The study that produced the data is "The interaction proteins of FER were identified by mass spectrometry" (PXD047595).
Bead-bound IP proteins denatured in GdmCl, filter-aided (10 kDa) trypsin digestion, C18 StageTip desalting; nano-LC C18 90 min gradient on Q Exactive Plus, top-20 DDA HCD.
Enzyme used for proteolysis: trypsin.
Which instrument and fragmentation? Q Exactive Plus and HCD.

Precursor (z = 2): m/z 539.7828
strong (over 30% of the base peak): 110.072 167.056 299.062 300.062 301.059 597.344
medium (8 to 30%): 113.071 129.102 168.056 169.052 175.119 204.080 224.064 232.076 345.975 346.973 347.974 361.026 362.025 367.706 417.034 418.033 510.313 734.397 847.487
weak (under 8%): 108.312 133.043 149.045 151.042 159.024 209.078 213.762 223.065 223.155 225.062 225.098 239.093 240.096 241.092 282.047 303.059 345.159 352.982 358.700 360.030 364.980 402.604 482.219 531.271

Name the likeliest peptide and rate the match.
{"C(+57.02)AIHSHVVR": "99%"}

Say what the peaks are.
{"immonium H": 110.072, "a1": 133.043, "y1": 175.119, "a2": 204.080, "b2": 232.076, "b3": 345.159, "y6-H2O^2+": 358.700, "y6^2+": 367.706, "b4": 482.219, "y4": 510.313, "precursor-NH3^2+": 531.271, "y5": 597.344, "y6": 734.397, "y7": 847.487}